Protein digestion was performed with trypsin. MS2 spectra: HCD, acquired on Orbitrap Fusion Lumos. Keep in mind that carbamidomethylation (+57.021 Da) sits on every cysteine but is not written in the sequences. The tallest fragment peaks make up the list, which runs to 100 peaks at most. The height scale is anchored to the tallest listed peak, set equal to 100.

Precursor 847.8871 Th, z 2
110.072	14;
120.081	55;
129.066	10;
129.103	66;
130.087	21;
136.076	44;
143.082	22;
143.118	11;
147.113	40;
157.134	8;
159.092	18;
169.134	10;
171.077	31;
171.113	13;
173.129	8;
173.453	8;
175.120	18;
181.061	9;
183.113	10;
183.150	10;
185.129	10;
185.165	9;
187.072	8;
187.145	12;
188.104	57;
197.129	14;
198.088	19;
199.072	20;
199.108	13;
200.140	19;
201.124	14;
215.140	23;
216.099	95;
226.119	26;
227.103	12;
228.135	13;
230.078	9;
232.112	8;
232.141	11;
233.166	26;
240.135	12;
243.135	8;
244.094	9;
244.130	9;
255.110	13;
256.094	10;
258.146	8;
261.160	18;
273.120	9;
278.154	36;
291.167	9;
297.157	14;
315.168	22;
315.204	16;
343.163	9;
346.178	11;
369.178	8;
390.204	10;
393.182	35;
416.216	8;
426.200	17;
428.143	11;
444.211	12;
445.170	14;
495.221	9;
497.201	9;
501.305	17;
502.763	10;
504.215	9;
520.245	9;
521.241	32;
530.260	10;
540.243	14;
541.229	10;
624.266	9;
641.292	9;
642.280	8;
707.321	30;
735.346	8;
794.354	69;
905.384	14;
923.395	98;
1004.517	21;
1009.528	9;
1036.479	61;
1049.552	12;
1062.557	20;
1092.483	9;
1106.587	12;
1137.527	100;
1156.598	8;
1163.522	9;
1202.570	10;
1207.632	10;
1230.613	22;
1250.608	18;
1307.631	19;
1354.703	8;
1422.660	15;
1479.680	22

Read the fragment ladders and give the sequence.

Precursor m/z = 847.8871, charge = 2+, neutral mass = 1693.760 Da.

y series, read from the C-terminus, beginning at water plus a proton (19.018):
y1 147.113: +128.095 = K
y2 278.154: +131.041 = M
y3 393.182: +115.028 = D
y4 521.241: +128.059 = Q
y5 707.321: +186.080 = W
y6 794.354: +87.033 = S
y7 923.395: +129.041 = E
y8 1036.479: +113.084 = L/I
y9 1137.527: +101.048 = T
y10 1250.608: +113.081 = L/I
y11 1307.631: +57.023 = G
y12 1422.660: +115.029 = a gap consistent with D
y13 1479.680: +57.020 = G
Delta (MH+ - last y): 215.09 = a gap that could be N + T, or Q + S

b series | from N-terminus | start H+ (1.007):
b2 216.099: +215.092 = a gap that could be N + T, or Q + S
b3 273.120: +57.021 = G
b5 445.170: +172.050 = a gap that could be D + G

That gives {215.092}G{115.029}GLTLESWQDMK; these steps do not settle the rest. Leu and Ile weigh the same, so both are written L.

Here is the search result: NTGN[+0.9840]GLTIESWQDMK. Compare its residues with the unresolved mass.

215.092: NT, 215.091 by calculation
115.029: N[+0.9840], 115.027 by calculation
Its calculated mass is 1693.762 Da, and the precursor gives 1693.760.

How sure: high, 99%
Peak assignments:
y1 +K 147.113
y2 +M 278.154
y3 +D 393.182
y4 +Q 521.241
y5 +W 707.321
y6 +S 794.354
y7 +E 923.395
y8 +I 1036.479
y9 +T 1137.527
y10 +L 1250.608
y11 +G 1307.631
y12 +N[+0.9840] 1422.660
y13 +G 1479.680
b2 +NT 216.099
b3 +G 273.120
b5 +N[+0.9840]G 445.170
y1-18 129.103
y1-17 130.087
y4-17 504.215
y7-18 905.384
b2-18 198.088
b2-17 199.072
b3-18 255.110
b3-17 256.094
b5-17 428.143
b6-18 540.243
b6-17 541.229
b7-18 641.292
b7-17 642.280
a2 188.104
internal GL-28 143.118
internal GL 171.113
internal LT-28 187.145
internal LT-18 197.129
internal LT 215.140
internal GN[+0.9840]G 230.078
internal IE 243.135
internal QD 244.094
internal GN[+0.9840]GL 343.163
imm. W 159.092